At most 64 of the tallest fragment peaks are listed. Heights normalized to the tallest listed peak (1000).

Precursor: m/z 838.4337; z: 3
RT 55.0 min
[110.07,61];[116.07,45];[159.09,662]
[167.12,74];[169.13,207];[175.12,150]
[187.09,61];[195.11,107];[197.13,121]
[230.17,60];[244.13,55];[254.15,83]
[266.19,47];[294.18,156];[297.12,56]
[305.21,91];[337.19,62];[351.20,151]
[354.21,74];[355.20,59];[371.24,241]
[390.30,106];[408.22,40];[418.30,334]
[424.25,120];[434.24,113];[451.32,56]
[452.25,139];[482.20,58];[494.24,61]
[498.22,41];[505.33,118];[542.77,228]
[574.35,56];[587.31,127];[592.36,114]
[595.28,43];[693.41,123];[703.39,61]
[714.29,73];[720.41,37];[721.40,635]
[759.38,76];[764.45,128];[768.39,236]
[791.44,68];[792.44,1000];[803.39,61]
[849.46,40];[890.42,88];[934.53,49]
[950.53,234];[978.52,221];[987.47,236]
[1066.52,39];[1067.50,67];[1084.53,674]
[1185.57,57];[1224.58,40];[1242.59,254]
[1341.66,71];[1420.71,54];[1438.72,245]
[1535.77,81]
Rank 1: (tmtpro)-ISSEAWPPVGTPPSSESEPVR
Probability correct: 99%
Modified residues: a TMTpro tag on the N-terminus
Formula: C105[13C]7H174N26[15N]2O37
Calculated mass: 2512.2770 Da
Precursor error: +0.9 ppm
Backbone bonds with an ion: 17 of 20
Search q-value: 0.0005
Species: Homo sapiens
Residues whose order the peaks leave open: S15-E16, S17-E18, P19-V20
Explained peaks:
159.09 imm W
167.12 PP-CO internal
169.13 PV-CO internal
175.12 y1
195.11 PP internal
197.13 PV internal
254.15 PVG internal
294.18 PPV internal
305.21 cleaved tag
351.20 PPVG internal
354.21 y3-NH3
355.20 PVGT internal
371.24 y3
390.30 a1
418.30 b1
452.25 PPVGT internal
494.24 y9++
498.22 PPSSE internal
505.33 b2
542.77 y10++
574.35 b3-H2O
587.31 y5
592.36 b3
693.41 a4
703.39 b4-H2O
721.40 b4
759.38 y15-H2O++
764.45 a5
768.39 y15++
792.44 b5
803.39 y7
890.42 y8
950.53 a6
978.52 b6
987.47 y9
1066.52 y10-H2O
1067.50 y10-NH3
1084.53 y10
1185.57 y11
1224.58 y12-H2O
1242.59 y12
1341.66 y13
1420.71 y14-H2O
1438.72 y14
1535.77 y15

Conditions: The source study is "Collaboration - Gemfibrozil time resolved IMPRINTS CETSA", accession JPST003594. Material from Homo sapiens was analysed. Sample conditions: strain: PC3; fraction: 8. The digesting enzyme was trypsin. Data were collected with HCD fragmentation on Q Exactive.